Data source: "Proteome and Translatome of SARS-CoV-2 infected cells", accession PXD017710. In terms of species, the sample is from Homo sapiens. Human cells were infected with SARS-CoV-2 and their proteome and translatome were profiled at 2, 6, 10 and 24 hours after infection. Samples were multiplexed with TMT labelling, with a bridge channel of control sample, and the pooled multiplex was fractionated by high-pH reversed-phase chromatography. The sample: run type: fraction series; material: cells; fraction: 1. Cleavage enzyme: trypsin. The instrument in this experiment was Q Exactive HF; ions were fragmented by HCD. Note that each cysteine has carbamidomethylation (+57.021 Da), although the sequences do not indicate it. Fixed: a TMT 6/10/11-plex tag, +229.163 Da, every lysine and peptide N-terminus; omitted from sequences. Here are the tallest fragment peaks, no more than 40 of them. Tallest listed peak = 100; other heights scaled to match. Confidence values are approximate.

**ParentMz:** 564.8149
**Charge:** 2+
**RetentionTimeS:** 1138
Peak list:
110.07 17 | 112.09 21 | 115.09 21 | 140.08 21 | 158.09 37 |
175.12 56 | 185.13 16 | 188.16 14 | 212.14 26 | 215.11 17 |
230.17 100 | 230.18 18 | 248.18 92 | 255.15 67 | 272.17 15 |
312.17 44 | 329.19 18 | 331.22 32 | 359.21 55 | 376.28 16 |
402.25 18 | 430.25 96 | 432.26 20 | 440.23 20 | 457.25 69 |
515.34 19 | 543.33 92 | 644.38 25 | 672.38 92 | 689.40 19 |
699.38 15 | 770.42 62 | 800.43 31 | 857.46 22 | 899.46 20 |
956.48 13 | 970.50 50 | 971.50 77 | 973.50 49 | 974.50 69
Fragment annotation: 175.12: y1 +R | 272.17: y2 +P | 329.19: y3 +G | 457.25: y4 +Q | 699.38: y6 +LE | 770.42: y7 +A | 359.21: b1 +E | 430.25: b2 +A | 543.33: b3 +L | 672.38: b4 +E | 800.43: b5 +Q | 857.46: b6 +G | 158.09: y1-NH3 | 255.15: y2-NH3 | 312.17: y3-NH3 | 440.23: y4-NH3 | 331.22: a1 | 402.25: a2 | 515.34: a3 | 644.38: a4 | 185.13: AL internal | 112.09: imm R-NH3 | 230.17: intact tag
First choice: EALEQGPR
Reliability: 99%
Could also be: -
Calculated monoisotopic mass: 1127.6138 Da
Mass error: +1.3 ppm
Matched intensity: 65%
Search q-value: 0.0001
Taxon: Homo sapiens
Precursor neutral mass: 1127.615 Da
Order not fixed by the main ion series: none